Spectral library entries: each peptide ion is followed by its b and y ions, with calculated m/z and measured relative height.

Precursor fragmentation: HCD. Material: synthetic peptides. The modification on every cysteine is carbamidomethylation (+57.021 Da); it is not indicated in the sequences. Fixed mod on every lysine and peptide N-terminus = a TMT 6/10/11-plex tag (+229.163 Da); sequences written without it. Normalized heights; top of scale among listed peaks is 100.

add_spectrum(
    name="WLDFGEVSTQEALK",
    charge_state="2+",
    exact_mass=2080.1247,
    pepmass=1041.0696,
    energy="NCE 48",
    mzs=[416.25, 644.36, 376.28, 529.33, 977.49, 489.36, 848.45, 560.40, 791.43, 689.44, 1076.56, 1163.59, 817.50, 918.55, 1005.58],
    intensities=[100, 91, 68, 29, 25, 21, 18, 15, 12, 4, 4, 3, 2, 2, 1],
    assignment=["b1", "b3", "y1", "b2", "b6", "y2", "b5", "y3", "b4", "y4", "b7", "b8", "y5", "y6", "y7"]
)

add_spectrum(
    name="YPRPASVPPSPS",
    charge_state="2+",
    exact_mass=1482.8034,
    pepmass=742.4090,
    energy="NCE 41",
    mzs=[203.10, 484.24, 549.32, 1000.58, 393.23, 901.51, 451.26, 1091.58, 500.79, 387.19, 597.85, 641.36, 646.39, 290.13, 1281.72, 814.48, 490.29, 1194.68],
    intensities=[100, 68, 45, 34, 33, 32, 24, 21, 14, 13, 11, 10, 10, 8, 8, 7, 2, 2],
    assignment=["y2", "y5", "b8++", "b7", "b1", "b6", "b6++", "y11", "b7++", "y4", "b9++", "b10++", "b3", "y3", "b10", "b5", "b2", "b9"]
)

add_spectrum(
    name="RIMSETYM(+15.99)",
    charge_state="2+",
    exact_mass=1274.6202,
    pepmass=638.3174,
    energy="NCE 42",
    mzs=[166.05, 423.74, 846.47, 474.26, 386.27, 329.12, 947.52, 359.22, 555.79, 717.43, 630.40, 499.36],
    intensities=[100, 91, 51, 46, 32, 24, 24, 20, 13, 12, 8, 5],
    assignment=["y1", "b5++", "b5", "b6++", "b1", "y2", "b6", "b4++", "b7++", "b4", "b3", "b2"]
)

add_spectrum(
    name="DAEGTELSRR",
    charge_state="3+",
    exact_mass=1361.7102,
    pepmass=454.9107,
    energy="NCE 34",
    mzs=[409.73, 416.23, 266.17, 509.77, 175.12, 545.28, 594.81, 602.30, 832.39, 345.20, 703.35, 418.25, 330.69, 531.34, 381.22, 660.38, 166.11, 209.63, 331.22, 474.25],
    intensities=[100, 80, 79, 73, 68, 58, 47, 42, 32, 24, 24, 21, 11, 10, 9, 4, 3, 3, 3, 3],
    assignment=["y7++", "b2", "y4++", "y9++", "y1", "b3", "b9++", "b4", "b6", "b1", "b5", "y3", "y5++", "y4", "y6++", "y5", "y2++", "y3++", "y2", "y8++"]
)

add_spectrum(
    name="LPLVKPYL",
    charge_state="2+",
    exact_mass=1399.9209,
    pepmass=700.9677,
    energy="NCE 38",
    mzs=[343.25, 1058.68, 505.36, 749.48, 652.46, 553.39, 635.42, 848.54, 392.22, 440.31, 529.84, 961.63, 295.17, 553.89, 1009.72],
    intensities=[100, 61, 34, 25, 14, 11, 10, 10, 9, 4, 4, 4, 3, 2, 1],
    assignment=["b1", "y7", "b5++", "y4", "b4", "b3", "b7++", "y5", "y3", "b2", "y7++", "y6", "y2", "b6++", "b5"]
)

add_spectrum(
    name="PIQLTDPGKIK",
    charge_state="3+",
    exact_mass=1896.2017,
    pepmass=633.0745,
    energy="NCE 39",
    mzs=[500.85, 897.52, 376.28, 568.37, 440.31, 1000.69, 489.36, 681.45, 665.43, 704.93, 729.46, 782.50, 452.32, 608.89, 1216.77],
    intensities=[100, 26, 9, 8, 7, 6, 4, 3, 2, 2, 2, 2, 1, 1, 1],
    assignment=["y5++", "b6", "y1", "b3", "b2", "y5", "y2", "b4", "y8++", "b9++", "y9++", "b5", "y4++", "y7++", "y7"]
)